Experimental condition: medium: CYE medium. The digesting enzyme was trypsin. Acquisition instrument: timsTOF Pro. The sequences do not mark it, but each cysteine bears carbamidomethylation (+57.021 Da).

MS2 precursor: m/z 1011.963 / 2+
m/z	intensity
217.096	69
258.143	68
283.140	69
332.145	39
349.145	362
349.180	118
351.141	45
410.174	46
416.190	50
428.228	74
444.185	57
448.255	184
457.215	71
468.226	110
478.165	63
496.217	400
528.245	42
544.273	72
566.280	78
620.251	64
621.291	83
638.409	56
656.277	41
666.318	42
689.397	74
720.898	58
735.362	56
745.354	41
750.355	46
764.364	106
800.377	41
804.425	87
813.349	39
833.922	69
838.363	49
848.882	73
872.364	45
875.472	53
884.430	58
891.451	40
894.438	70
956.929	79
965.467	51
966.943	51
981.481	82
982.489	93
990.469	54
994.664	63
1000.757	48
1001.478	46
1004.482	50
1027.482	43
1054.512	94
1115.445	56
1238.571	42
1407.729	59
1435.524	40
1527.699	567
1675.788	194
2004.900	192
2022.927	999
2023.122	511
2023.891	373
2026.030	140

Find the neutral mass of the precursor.
The expression (m/z − 1.00728) × 2 evaluates to 2021.911 Da.

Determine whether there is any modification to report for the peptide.
No modification to report.

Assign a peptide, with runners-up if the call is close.
1. NAYFPFDNYSDQIVSSR 99%

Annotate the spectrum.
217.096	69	unknown
258.143	68	unknown
283.140	69	unknown
332.145	39	unknown
349.145	362	b3
349.180	118	y3
351.141	45	unknown
410.174	46	unknown
416.190	50	unknown
428.228	74	unknown
444.185	57	unknown
448.255	184	y4
457.215	71	unknown
468.226	110	a4
478.165	63	unknown
496.217	400	b4
528.245	42	unknown
544.273	72	unknown
566.280	78	unknown
620.251	64	unknown
621.291	83	unknown
638.409	56	unknown
656.277	41	unknown
666.318	42	unknown
689.397	74	y6
720.898	58	unknown
735.362	56	unknown
745.354	41	unknown
750.355	46	unknown
764.364	106	y13(2+)
800.377	41	unknown
804.425	87	y7
813.349	39	unknown
833.922	69	unknown
838.363	49	unknown
848.882	73	unknown
872.364	45	unknown
875.472	53	unknown
884.430	58	unknown
891.451	40	y8
894.438	70	unknown
956.929	79	unknown
965.467	51	unknown
966.943	51	unknown
981.481	82	unknown
982.489	93	unknown
990.469	54	unknown
994.664	63	unknown
1000.757	48	unknown
1001.478	46	unknown
1004.482	50	unknown
1027.482	43	unknown
1054.512	94	y9
1115.445	56	b9-NH3
1238.571	42	unknown
1407.729	59	unknown
1435.524	40	unknown
1527.699	567	y13
1675.788	194	unknown
2004.900	192	unknown
2022.927	999	unknown
2023.122	511	unknown
2023.891	373	unknown
2026.030	140	unknown